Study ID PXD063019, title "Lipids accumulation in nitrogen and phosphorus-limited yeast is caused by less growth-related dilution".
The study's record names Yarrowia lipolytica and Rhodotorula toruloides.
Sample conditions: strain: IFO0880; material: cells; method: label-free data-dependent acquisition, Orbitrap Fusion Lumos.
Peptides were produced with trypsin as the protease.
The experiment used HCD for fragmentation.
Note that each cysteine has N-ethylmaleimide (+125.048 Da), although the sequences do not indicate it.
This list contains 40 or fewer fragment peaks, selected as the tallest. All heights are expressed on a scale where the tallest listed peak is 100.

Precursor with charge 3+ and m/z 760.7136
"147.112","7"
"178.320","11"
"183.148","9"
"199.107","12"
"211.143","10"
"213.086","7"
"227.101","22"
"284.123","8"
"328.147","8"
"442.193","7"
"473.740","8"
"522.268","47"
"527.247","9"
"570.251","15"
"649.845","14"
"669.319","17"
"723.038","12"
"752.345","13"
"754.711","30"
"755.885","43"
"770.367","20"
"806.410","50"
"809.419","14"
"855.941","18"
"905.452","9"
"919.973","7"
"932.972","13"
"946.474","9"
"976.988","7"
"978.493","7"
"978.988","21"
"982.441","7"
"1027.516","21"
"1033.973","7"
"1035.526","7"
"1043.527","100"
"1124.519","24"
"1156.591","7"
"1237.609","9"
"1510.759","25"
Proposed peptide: PETNQVTPDAALPHWVFTEK
Assignment confidence: high
PTMs: none
Chemical formula: C104H154N26O32
Theoretical neutral mass: 2279.1222 Da
Precursor error: -1.4 ppm
Bonds covered: 12 of 19
Cleavage: one end was not made by the enzyme
Annotated peaks: {"y1": 147.112, "LP-28 internal": 183.148, "a2": 199.107, "LP internal": 211.143, "PD internal": 213.086, "b2": 227.101, "PDA internal": 284.123, "b3": 328.147, "b4": 442.193, "y7(2+)": 473.740, "y8(2+)": 522.268, "b5": 570.251, "y11(2+)": 649.845, "b6": 669.319, "b7-18": 752.345, "parent-18(3+)": 754.711, "y13(2+)": 755.885, "b7": 770.367, "y14(2+)": 806.410, "y6": 809.419, "y15(2+)": 855.941, "y16(2+)": 919.973, "y7": 946.474, "y17(2+)": 976.988, "b9": 982.441, "y18(2+)": 1027.516, "y8": 1043.527, "b11": 1124.519, "b12": 1237.609, "y13": 1510.759}